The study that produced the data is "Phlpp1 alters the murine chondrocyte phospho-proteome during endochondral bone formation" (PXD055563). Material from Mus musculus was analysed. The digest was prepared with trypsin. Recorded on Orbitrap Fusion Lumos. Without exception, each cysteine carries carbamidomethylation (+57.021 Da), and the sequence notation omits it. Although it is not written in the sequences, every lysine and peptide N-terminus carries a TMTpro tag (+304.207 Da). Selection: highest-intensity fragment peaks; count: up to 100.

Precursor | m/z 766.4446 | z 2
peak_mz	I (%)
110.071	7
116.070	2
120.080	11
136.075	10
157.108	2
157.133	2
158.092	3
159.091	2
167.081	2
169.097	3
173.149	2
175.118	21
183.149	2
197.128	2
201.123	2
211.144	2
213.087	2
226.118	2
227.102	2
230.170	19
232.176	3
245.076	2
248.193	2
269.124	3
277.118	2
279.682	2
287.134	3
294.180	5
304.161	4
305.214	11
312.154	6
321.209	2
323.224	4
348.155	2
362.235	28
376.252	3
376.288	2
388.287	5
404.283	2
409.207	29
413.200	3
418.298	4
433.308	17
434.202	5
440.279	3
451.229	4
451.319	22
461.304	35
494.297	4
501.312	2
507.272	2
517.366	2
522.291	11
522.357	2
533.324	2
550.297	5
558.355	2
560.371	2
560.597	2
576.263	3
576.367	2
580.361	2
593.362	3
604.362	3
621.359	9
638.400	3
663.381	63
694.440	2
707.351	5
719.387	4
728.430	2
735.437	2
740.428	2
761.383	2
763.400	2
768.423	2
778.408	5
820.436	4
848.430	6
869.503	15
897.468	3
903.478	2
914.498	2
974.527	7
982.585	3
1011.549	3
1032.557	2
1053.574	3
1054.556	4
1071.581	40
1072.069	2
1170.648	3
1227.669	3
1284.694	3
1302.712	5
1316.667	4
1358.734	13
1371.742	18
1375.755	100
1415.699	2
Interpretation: GVPPVDIVFER [high]
Calculated mass: 1530.8731 Da
Error: +1.0 ppm
Matched intensity: 51%
Observed mass: 1530.875 Da
Fragment annotation:
* 120.080 = immonium F
* 157.108 = y1-H2O
* 158.092 = y1-NH3
* 175.118 = y1
* 197.128 = int VP
* 277.118 = int FE
* 287.134 = y2-NH3
* 294.180 = int VPP
* 304.161 = y2
* 305.214 = tag ion
* 312.154 = int PVD
* 362.235 = b1
* 409.207 = int PPVD
* 433.308 = a2
* 434.202 = y3-NH3
* 451.229 = y3
* 461.304 = b2
* 522.291 = int PPVDI
* 550.297 = y4
* 558.355 = b3
* 621.359 = int PPVDIV
* 663.381 = y5
* 761.383 = y6-NH3
* 778.408 = y6
* 869.503 = b6
* 974.527 = y8
* 982.585 = b7
* 1053.574 = y9-H2O
* 1054.556 = y9-NH3
* 1071.581 = y9
* 1170.648 = y10